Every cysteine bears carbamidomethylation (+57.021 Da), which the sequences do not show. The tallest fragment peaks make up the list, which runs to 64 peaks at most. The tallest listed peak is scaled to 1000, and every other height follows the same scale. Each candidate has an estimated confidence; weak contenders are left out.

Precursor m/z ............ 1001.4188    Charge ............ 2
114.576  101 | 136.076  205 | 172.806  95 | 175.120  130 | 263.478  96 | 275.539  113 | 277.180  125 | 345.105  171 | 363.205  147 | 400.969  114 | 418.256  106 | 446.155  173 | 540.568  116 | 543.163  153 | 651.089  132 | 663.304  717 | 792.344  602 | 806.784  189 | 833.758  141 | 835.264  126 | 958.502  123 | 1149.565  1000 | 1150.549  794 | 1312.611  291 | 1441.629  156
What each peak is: 175.120 [y1], 363.205 [y3], 663.304 [y6], 792.344 [y7], 1149.565 [y10], 1312.611 [y11], 345.105 [b3], 543.163 [b5-H2O], 835.264 [b7-H2O], 446.155 [int DNSE], 136.076 [imm. Y]
Sequence: DDNSEEYFPIEGENSTR
Reliability: fairly high
Monoisotopic mass: 2000.8236 Da
Intensity explained: 61%
Bonds covered: 7 of 16
Species: Trypanosoma brucei
Observed mass: 2000.823 Da
Order taken from the database: D1-N3, S4-E6, F8-I10, G12-N14, S15-T16

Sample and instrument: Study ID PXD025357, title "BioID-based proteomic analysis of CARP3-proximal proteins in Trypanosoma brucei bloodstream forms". Taxonomy: Trypanosoma brucei. Conditions of this sample: material: cells; time: bloodstream form. The digesting enzyme was trypsin. Which instrument? Q Exactive. Charge deconvolution was applied to those fragments whose charge was readable.